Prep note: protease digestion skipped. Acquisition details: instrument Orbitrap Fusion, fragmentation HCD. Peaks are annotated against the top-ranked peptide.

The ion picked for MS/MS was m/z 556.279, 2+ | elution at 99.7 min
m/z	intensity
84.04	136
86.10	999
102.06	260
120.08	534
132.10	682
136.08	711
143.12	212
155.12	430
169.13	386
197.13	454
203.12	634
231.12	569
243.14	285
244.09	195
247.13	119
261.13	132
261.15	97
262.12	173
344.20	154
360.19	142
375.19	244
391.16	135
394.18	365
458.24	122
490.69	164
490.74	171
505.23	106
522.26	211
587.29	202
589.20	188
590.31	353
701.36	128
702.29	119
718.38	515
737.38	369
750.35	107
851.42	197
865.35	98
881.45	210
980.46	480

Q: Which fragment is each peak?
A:
* 84.04 = imm E-H2O
* 86.10 = imm L/I
* 102.06 = imm E
* 120.08 = imm F
* 132.10 = y1
* 136.08 = imm Y
* 169.13 = int. PV-CO
* 197.13 = int. PV
* 203.12 = a2
* 231.12 = b2
* 243.14 = y2-H2O
* 244.09 = int. NE
* 261.13 = int. YP
* 261.15 = y2
* 262.12 = int. FN
* 344.20 = int. PVF
* 360.19 = int. YPV
* 375.19 = y3
* 391.16 = int. FNE
* 394.18 = b3
* 458.24 = int. PVFN
* 505.23 = y4-NH3
* 522.26 = y4
* 587.29 = int. PVFNE
* 590.31 = b5
* 701.36 = y6-NH3
* 718.38 = y6
* 737.38 = b6
* 851.42 = b7
* 881.45 = y7
* 980.46 = b8

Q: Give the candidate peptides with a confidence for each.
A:
* VMYPVFNEL: very strong, 99%

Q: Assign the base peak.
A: The peak at m/z 86.10 is the ion imm L/I, which here means the immonium ion of leucine or isoleucine.